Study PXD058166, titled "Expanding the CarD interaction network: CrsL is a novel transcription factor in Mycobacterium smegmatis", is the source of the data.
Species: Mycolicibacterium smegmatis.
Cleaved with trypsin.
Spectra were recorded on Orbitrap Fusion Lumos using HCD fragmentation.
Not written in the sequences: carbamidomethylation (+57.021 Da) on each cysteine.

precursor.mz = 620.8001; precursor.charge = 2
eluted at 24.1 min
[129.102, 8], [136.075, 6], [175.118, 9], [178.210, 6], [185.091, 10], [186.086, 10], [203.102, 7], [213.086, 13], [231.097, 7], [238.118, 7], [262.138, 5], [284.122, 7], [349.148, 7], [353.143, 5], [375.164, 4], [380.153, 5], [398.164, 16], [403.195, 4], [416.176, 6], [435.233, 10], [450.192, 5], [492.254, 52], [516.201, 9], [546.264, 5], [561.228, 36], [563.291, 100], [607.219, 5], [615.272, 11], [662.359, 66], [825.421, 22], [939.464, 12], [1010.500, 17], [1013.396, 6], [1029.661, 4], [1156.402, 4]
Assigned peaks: y_5 563.291 | y_6 662.359 | y_4 492.254 | b_5-H2O 561.228 | y_7 825.421 | y_9 1010.500 | b_4-H2O 398.164 | b_2-H2O 213.086 | y_8 939.464 | y_3 435.233 | int. AN 186.086 | y_1 175.118 | a_2 203.102 | b_3-H2O 284.122 | int. ANY 349.148 | b_2 231.097 | Y immonium 136.075 | b_4 416.176 | y_5-NH3 546.264
Match: ETANYVAGPYR
Reliability: confident
Calculated monoisotopic mass: 1239.5884 Da | Mass error: -2.2 ppm | Intensity explained: 81% | Backbone bonds with an ion: 8 of 10 | Protein: Hydrolase, alpha/beta fold family protein (MSMEG_3287, A0QXG0) | Location: 245-255 | Organism: Mycolicibacterium smegmatis | Observed mass: 1239.586 Da | Residues whose order the peaks leave open: E1-T2, P9-Y10